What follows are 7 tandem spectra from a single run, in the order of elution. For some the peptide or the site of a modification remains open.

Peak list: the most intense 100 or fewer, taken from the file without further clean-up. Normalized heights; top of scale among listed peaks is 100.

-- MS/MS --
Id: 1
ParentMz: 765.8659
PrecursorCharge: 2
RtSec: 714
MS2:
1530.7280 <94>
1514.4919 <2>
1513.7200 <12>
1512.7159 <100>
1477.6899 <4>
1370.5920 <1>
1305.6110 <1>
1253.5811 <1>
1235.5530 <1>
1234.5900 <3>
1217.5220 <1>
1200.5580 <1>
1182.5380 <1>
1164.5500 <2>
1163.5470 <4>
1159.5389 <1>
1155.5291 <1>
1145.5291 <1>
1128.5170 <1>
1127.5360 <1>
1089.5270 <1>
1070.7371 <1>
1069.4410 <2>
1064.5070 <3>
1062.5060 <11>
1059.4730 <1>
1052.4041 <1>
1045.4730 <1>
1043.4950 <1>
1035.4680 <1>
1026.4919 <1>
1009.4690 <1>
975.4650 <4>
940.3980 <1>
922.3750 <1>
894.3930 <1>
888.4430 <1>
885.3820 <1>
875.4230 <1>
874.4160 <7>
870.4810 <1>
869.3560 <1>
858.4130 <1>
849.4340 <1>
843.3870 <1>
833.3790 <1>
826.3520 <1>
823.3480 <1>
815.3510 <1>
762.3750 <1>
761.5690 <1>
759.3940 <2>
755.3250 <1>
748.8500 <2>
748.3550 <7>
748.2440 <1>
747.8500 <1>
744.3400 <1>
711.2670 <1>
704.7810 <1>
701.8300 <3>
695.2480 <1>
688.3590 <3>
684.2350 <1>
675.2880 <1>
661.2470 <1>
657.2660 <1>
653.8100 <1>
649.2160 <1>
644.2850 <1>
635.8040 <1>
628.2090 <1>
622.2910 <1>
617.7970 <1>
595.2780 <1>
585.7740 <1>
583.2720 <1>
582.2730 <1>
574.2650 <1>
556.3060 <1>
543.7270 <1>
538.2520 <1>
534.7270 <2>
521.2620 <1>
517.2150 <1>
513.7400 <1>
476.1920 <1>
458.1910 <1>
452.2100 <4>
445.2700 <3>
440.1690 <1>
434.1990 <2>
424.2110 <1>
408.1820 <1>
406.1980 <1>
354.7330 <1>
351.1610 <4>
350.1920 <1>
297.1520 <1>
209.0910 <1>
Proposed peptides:
1. QPAATSTDANELANK (99%)
Peak assignments: 1530.73 p, 1062.51 y10, 874.42 y8, 975.47 y9, 1163.55 y11, 452.21 b5-NH3, 351.16 b4-NH3, 445.27 y4, 688.36 y6, 1234.59 y12, 701.83 y14++, 1164.55 y11 isotope, 1069.44 b11-NH3, 759.39 y7, 1145.53 y11-H2O, 582.27 y11++, 1045.47 y10-NH3, 1182.54 b12-NH3, 755.33 b8-NH3, 617.80 y12++, 875.42 y8 isotope, 297.15 b3, 940.40 b10-NH3, 826.35 b9-NH3, 843.39 b9, 1305.61 y13, 209.09 b2-NH3, 538.25 b6-H2O, 556.31 y5-H2O

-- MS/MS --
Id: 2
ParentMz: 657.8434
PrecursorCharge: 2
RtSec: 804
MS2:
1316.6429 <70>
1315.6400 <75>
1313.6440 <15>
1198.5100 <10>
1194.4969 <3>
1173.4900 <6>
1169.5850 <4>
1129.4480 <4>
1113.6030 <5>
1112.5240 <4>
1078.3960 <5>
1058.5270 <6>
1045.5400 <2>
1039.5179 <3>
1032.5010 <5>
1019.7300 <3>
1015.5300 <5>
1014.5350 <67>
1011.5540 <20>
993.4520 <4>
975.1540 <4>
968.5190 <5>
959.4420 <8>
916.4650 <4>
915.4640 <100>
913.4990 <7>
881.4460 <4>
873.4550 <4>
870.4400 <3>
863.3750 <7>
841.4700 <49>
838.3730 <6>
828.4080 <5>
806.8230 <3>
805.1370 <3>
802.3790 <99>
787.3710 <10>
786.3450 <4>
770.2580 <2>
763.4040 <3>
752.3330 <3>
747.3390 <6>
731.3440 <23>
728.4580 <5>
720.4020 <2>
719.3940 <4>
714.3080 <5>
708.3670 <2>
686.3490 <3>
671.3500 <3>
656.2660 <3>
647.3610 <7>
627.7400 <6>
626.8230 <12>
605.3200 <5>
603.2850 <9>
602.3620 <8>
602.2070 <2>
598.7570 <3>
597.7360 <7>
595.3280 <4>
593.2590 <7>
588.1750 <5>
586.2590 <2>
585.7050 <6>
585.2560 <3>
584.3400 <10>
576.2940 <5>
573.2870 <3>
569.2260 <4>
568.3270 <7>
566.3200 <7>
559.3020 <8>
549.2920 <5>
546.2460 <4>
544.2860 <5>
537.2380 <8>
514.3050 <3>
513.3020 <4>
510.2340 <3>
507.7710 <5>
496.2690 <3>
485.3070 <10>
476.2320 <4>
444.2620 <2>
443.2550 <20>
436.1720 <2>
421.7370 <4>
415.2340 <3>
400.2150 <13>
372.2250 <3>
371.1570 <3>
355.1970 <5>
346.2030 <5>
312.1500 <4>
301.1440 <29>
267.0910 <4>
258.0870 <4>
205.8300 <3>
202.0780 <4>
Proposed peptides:
1. SNVVIAQC(cam)PQAK (99%)
Peak assignments: 915.46 y8, 802.38 y7, 1014.54 y9, 301.14 b3, 731.34 y6, 443.26 y4, 400.22 b4, 584.34 b6, 485.31 a5, 603.29 y5, 566.32 b6-H2O, 507.77 y9++, 714.31 y6-NH3, 1015.53 y9 isotope, 1113.60 y10, 346.20 y3, 202.08 b2, 916.47 y8 isotope, 258.09 internal C(cam)P, 513.30 b5, 496.27 b5-NH3, 514.31 b5 isotope, 444.26 y4 isotope

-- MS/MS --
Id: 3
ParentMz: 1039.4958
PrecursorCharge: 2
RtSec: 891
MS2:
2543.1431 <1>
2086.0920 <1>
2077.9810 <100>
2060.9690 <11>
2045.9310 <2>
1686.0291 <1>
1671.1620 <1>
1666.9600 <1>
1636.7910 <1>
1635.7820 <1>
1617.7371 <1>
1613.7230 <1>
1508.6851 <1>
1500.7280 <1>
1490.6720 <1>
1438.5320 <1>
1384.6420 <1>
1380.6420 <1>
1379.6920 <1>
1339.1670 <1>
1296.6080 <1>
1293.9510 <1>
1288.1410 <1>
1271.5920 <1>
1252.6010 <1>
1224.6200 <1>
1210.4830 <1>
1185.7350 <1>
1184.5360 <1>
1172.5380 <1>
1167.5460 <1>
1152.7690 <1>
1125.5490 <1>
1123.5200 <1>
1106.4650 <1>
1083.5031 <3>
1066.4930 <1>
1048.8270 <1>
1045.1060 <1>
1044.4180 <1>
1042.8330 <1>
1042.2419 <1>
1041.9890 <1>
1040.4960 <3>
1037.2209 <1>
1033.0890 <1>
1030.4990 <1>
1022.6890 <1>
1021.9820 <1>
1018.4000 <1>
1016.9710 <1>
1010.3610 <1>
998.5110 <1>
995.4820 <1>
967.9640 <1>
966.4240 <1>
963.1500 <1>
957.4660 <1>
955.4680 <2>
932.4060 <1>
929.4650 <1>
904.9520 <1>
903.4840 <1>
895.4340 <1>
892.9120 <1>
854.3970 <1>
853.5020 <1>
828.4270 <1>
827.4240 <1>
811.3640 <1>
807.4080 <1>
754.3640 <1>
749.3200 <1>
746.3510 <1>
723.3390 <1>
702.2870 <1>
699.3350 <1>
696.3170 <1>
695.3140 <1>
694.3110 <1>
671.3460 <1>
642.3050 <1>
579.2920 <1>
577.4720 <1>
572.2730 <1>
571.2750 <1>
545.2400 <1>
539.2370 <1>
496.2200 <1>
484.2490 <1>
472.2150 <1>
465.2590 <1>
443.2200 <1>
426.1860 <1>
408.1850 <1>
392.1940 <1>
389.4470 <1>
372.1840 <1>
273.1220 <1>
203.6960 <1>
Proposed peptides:
1. SGQVAQQQQQTSLDNGNFK (90%)
Peak assignments: 1083.50 b10, 955.47 b9, 1635.78 y14, 694.31 y6, 443.22 b5, 995.48 y9, 579.29 y5, 372.18 b4, 1123.52 y10, 695.31 y6 isotope, 1030.50 p-H2O++, 1167.55 b11-NH3, 754.36 y13++, 1490.67 y13-NH3, 1066.49 b10-NH3, 273.12 b3, 1636.79 y14 isotope, 807.41 y7, 1271.59 b12, 696.32 y6 2nd isotope, 571.28 b6, 1617.74 y14-H2O, 699.34 b7, 671.35 a7

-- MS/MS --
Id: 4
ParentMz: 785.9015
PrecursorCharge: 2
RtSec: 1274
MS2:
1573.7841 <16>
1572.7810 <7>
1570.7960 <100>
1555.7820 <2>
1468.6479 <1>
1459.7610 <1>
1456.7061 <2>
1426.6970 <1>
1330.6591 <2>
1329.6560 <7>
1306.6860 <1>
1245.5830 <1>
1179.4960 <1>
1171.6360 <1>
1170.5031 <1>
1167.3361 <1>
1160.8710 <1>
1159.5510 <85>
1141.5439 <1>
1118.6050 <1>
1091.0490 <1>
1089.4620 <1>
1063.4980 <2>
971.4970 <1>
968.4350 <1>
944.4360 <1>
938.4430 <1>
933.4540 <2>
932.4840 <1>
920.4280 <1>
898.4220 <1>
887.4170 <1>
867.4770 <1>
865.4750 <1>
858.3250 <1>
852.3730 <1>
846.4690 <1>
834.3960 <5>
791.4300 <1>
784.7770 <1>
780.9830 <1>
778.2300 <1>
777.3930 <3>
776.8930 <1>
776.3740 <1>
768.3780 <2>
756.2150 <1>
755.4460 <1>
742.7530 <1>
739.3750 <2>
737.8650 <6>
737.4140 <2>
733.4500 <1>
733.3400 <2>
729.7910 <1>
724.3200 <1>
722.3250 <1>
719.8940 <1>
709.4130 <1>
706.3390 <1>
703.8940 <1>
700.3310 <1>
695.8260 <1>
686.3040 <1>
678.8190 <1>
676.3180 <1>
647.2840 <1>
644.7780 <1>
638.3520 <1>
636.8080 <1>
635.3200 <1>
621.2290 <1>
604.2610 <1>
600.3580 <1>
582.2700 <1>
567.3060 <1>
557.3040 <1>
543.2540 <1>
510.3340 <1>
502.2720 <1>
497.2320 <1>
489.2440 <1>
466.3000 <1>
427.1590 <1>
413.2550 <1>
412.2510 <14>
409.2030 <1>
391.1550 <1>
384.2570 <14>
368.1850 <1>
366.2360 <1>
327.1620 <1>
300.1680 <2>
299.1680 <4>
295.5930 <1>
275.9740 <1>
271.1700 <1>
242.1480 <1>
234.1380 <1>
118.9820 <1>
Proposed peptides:
1. LQGIPEVQANESASK (90%)
Peak assignments: 1570.80 p, 1159.55 y11, 384.26 a4, 412.25 b4, 1329.66 y13, 834.40 y8, 299.17 b3, 777.39 p-NH3++, 933.45 y9, 737.41 b7, 1330.66 y13 isotope, 242.15 b2, 636.81 y12++, 638.35 b6, 776.89 p-H2O++, 706.34 y7, 413.26 b4 isotope, 865.48 b8, 1141.54 y11-H2O, 271.17 a3

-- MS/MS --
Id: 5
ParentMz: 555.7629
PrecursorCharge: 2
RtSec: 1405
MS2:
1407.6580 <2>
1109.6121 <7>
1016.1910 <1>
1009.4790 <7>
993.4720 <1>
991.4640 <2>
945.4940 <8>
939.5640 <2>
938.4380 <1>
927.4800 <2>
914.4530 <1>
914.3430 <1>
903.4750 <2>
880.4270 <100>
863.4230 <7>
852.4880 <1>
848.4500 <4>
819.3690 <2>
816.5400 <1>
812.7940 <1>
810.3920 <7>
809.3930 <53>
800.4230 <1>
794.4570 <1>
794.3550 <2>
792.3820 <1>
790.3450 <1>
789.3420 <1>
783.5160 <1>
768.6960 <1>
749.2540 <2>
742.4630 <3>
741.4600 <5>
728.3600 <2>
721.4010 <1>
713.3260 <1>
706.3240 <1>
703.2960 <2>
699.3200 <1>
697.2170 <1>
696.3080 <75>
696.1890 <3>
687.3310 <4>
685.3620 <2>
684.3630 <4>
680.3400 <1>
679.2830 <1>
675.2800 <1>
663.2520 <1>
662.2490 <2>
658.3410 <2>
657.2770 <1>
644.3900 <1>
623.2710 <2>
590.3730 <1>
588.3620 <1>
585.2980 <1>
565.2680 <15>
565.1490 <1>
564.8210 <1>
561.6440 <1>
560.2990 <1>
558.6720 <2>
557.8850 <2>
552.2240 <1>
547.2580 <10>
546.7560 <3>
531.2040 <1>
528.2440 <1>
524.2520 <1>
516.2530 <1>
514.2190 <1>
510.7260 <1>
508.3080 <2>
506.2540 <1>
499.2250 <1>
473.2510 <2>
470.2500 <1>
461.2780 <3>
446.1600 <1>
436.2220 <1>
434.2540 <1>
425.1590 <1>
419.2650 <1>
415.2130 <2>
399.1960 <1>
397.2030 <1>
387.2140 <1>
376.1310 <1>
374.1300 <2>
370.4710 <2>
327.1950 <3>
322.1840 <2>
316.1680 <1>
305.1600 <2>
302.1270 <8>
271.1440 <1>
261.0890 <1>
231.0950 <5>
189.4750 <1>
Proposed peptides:
1. TEALMENFR (99%)
Peak assignments: 880.43 y7, 696.31 y5, 809.39 y6, 565.27 y4, 547.26 p-NH3++, 302.13 b3, 1009.48 y8, 810.39 y6 isotope, 231.10 b2, 546.76 p-H2O++, 991.46 y8-H2O, 322.18 y2, 305.16 y2-NH3, 415.21 b4, 679.28 y5-NH3, 789.34 b7, 436.22 y3, 316.17 internal ALM, 790.35 b7 isotope, 528.24 b5-H2O, 397.20 b4-H2O, 261.09 internal ME, 657.28 b6-H2O

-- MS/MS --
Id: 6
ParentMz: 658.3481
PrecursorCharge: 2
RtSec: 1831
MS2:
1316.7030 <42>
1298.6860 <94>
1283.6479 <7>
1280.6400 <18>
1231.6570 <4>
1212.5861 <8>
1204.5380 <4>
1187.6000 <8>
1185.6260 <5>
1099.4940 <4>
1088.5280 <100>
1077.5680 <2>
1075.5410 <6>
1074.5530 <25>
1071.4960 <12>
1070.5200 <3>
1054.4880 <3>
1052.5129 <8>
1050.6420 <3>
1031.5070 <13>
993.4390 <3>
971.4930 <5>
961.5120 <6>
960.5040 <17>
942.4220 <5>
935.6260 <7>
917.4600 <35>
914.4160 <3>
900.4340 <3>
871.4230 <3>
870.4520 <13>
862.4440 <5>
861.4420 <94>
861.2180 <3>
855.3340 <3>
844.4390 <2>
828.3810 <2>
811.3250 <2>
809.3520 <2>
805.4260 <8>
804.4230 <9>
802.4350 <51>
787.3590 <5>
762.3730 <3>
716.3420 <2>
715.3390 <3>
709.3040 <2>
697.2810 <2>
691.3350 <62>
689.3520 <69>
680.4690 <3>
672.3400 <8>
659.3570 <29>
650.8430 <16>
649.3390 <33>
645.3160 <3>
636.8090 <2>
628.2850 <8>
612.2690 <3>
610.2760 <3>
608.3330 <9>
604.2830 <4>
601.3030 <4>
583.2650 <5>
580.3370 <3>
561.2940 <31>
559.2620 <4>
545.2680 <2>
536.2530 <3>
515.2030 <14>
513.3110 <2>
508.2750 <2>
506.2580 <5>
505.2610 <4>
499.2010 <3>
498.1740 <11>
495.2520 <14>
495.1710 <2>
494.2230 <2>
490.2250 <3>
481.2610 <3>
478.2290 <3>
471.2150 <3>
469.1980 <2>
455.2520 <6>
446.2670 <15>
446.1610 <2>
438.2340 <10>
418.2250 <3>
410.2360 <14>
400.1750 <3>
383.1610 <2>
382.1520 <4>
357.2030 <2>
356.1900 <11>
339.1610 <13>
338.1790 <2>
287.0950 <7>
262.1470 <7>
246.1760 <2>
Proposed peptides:
1. QLNVGIWSGDVK (99%)
Peak assignments: 861.44 y8, 691.34 y6, 649.34 p-H2O++, 1074.55 y10, 960.50 y9, 495.25 b5-NH3, 339.16 b3-NH3, 356.19 b3, 438.23 b4-NH3, 804.42 y7, 608.33 b6-NH3, 1052.51 b10-H2O, 805.43 y7 isotope, 455.25 b4, 961.51 y9 isotope, 862.44 y8 isotope, 505.26 y5, 418.23 y4, 1070.52 b10, 338.18 b3-H2O, 246.18 y2, 446.16 internal WSGD

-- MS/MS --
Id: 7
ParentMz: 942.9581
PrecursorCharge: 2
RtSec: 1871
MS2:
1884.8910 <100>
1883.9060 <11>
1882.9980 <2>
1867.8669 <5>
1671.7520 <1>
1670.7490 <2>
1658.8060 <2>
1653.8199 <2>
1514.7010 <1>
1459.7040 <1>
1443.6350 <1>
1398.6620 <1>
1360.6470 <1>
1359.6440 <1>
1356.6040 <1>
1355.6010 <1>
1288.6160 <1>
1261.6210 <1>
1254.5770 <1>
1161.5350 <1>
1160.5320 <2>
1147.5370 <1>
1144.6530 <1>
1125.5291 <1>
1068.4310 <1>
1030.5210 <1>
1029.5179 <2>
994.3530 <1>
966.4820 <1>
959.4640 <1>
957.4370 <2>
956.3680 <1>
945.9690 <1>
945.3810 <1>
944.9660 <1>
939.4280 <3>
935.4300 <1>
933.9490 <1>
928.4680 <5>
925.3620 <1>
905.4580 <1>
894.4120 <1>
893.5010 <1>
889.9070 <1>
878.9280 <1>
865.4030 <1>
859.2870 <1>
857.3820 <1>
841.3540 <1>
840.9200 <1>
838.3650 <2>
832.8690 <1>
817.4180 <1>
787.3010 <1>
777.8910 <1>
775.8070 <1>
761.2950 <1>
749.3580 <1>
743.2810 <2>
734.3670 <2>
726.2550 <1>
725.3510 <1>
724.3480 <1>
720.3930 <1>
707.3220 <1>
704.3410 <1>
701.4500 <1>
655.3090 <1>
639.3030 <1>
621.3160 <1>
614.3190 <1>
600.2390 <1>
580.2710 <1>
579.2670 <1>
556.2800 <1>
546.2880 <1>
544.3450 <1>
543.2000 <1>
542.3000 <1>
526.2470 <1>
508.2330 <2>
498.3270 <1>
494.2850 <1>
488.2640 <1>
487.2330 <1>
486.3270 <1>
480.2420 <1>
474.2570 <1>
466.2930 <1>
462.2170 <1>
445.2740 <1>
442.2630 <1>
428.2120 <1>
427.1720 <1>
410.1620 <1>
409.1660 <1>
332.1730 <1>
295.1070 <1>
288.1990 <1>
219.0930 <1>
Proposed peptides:
1. EPAEVAQMTPEEVADLR (60%)
2. none of these (40%)
Peak assignments: 1884.89 p, 928.47 y8, 939.43 b9-H2O, 1029.52 y9, 508.23 b5-H2O, 838.37 b8-H2O, 957.44 b9, 1658.81 y15, 579.27 b6-H2O, 1030.52 y9 isotope, 526.25 b5, 1288.62 y11, 933.95 p-H2O++, 707.32 b7-H2O, 409.17 b4-H2O, 288.20 y2, 1360.65 y12 isotope, 580.27 b6-H2O isotope, 1359.64 y12
Likely co-fragmented peptide: ENESTAEDYISTLEER (2+), giving 546.29 y4, 734.37 y6, 761.30 b7, 1254.58 y10

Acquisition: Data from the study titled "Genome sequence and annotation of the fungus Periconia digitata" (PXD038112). The sample was sourced from Periconia digitata. Mycelium ground in liquid nitrogen, sequential Tris/NaCl/urea/guanidine extraction, reduction, alkylation, trypsin digestion, C18 cleanup; nanoUHPLC timsTOF Pro PASEF DDA, Aurora C18 column, 57 min gradient. The protease here was trypsin. Data were collected on timsTOF Pro.